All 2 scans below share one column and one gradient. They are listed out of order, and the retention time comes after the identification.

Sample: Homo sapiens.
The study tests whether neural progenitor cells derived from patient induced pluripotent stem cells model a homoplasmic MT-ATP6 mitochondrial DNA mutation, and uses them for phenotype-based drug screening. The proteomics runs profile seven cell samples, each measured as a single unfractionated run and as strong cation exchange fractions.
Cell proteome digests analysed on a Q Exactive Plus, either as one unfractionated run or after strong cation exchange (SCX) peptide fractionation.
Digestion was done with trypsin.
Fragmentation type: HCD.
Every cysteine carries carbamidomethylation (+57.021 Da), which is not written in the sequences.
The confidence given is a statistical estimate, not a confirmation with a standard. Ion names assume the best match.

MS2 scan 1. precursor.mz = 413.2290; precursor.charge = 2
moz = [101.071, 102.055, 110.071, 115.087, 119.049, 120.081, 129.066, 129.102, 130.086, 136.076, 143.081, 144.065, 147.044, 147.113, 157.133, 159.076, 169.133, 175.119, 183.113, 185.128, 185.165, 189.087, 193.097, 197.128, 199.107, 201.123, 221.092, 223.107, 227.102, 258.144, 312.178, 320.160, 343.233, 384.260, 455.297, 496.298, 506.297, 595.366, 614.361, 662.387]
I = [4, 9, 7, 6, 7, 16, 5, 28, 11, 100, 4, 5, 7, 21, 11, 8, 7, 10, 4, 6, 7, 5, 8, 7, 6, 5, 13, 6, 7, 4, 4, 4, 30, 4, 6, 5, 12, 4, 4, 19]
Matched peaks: 147.113 -> y1, 343.233 -> y3, 506.297 -> y4, 662.387 -> y6, 221.092 -> b2, 320.160 -> b3, 129.102 -> y1-18, 130.086 -> y1-17, 193.097 -> a2, 169.133 -> int(PV-28), 197.128 -> int(PV), 136.076 -> immonium Y
Matches:
1. YGVYPVK (almost certain, 98%)
Eluted at 35.7 min

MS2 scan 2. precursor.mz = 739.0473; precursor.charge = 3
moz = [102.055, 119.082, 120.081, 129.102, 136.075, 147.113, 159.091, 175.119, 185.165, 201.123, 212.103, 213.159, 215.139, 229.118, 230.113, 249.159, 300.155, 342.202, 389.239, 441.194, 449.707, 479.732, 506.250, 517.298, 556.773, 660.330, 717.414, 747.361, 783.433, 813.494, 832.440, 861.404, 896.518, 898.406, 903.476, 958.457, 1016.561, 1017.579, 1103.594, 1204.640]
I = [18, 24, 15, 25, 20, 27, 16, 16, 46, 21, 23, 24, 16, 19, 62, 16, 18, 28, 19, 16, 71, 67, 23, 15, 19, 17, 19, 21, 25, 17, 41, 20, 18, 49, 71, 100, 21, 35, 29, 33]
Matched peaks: 147.113 -> y1, 389.239 -> y3, 517.298 -> y4, 717.414 -> y6, 832.440 -> y7, 903.476 -> y8, 1016.561 -> y9, 1103.594 -> y10, 1204.640 -> y11, 898.406 -> b8, 449.707 -> b8(2+), 506.250 -> b9(2+), 556.773 -> b10(2+), 129.102 -> y1-18, 441.194 -> b8-17(2+), 300.155 -> int(LAD), 102.055 -> immonium E
Matches:
1. CPKPSAQEITSLADSLQLEK (almost certain, 99%)
Eluted at 110.5 min